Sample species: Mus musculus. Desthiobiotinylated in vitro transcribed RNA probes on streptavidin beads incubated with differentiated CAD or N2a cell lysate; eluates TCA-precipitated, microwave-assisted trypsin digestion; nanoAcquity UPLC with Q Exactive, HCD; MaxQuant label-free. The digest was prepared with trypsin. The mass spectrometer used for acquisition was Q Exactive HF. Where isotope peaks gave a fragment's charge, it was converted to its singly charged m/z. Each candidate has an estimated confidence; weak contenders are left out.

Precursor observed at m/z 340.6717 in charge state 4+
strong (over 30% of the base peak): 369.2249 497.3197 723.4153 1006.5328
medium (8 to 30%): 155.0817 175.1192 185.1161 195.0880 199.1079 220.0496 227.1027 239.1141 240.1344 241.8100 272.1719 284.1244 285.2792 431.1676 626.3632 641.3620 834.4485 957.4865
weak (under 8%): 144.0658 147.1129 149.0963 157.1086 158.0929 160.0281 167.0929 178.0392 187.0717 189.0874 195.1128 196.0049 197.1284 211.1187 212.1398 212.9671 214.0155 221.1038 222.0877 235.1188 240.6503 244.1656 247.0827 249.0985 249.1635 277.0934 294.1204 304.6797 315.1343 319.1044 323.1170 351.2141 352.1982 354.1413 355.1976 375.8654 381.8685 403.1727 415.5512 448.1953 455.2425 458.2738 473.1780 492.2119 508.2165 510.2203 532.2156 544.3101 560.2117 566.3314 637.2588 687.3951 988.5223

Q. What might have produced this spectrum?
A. DTHPGEPEKPPR [almost certain, 99%]

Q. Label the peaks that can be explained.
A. 155.0817: internal PG, 157.1086: y1-H2O, 158.0929: y1-NH3, 175.1192: y1, 185.1161: y3^2, 187.0717: internal GE, 189.0874: a2, 195.1128: internal PP, 199.1079: internal EP-CO, 211.1187: internal TH-CO, 221.1038: internal TH-H2O, 227.1027: internal EP, 235.1188: internal HP, 239.1141: internal TH, 240.6503: y4-NH3^2, 241.8100: y6^3, 249.1635: y4^2, 272.1719: y2, 284.1244: internal PGE, 304.6797: y5-H2O^2, 351.2141: y3-H2O, 352.1982: y3-NH3, 354.1413: b3, 355.1976: internal PEK, 369.2249: y3, 381.8685: y10^3, 415.5512: y11^3, 455.2425: y8^2, 497.3197: y4, 508.2165: b5, 510.2203: internal PGEPE, 626.3632: y5, 637.2588: b6, 723.4153: y6, 834.4485: y7-H2O, 988.5223: y9-H2O, 1006.5328: y9

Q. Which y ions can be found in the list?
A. y1, y2, y3, y4, y5, y6, y8, y9, y10 and y11.

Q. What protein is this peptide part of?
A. Myelin expression factor 2 (Myef2, Q8C854), residues 26 to 37.

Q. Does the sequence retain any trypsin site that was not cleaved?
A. No missed sites.

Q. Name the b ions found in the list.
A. b3, b5 and b6.